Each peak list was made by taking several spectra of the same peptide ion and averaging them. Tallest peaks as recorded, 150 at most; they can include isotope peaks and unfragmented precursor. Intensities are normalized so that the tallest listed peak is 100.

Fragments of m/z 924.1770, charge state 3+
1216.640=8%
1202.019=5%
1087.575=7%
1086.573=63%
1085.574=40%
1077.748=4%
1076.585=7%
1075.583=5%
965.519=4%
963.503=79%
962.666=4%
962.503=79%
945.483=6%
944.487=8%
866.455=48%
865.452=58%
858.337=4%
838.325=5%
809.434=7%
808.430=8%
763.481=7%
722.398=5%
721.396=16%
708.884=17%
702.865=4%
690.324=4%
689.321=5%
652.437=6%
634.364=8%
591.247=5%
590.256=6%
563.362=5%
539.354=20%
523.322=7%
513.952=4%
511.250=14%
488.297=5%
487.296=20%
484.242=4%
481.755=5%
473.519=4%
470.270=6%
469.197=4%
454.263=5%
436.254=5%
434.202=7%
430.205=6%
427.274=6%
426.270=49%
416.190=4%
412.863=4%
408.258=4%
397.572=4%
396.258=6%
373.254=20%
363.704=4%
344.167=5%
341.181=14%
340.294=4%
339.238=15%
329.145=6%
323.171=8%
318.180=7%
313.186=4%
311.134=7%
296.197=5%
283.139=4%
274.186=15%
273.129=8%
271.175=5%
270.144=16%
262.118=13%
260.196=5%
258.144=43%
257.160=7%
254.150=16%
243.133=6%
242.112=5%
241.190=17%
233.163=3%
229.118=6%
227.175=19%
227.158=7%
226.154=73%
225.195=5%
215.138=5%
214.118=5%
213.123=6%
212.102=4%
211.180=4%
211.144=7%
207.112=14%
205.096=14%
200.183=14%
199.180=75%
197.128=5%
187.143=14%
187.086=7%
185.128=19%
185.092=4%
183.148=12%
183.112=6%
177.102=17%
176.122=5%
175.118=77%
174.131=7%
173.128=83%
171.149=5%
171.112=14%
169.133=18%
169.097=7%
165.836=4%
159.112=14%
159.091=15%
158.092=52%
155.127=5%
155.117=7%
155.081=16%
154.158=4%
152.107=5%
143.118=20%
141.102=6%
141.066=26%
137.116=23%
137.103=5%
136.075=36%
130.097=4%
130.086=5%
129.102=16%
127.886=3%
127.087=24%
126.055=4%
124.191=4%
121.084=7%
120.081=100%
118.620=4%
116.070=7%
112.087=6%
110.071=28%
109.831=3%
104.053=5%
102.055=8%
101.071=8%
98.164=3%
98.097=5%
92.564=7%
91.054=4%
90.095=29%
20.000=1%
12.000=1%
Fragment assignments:
mz,ion
101.071,imm. Q
102.055,a1+
104.053,imm. M
112.087,imm. R-NH3
120.081,imm. F
121.084,imm. F isotope
136.075,imm. Y
158.092,y1-NH3+
175.118,y1+
176.122,y1+ isotope
215.138,a2+
242.112,int PGS
243.133,b2+
257.160,y2-NH3+
258.144,int SLG
274.186,y2+
313.186,int NVV
329.145,int PGSS
373.254,y3+
470.270,y4-NH3+
481.755,y9++
487.296,y4+
488.297,y4+ isotope
590.256,int PGSSFN
634.364,y5+
721.396,y6+
722.398,y6+ isotope
808.430,y7+
809.434,y7+ isotope
865.452,y8+
866.455,y8+ isotope
944.487,y9-H2O+
945.483,y9-H2O+ isotope
962.503,y9+
963.503,y9+ isotope
1075.583,y10+
What it could be:
  EISPAYRQK[+8.0142]LLSLGMLPGSSFNVVR 0.90
PTMs: a heavy SILAC label on K9 | Chemical formula: C118[13C]6H204N32[15N]2O35S | Monoisotopic mass: 2769.5091 Da | Explained intensity: 38% | Bonds covered: 11 of 24 | Source protein: Fe(2+) transport protein A (feoA, P0AEL3) | Protein positions: 17-41

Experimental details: Species of origin: Escherichia coli. Fragmentation | HCD.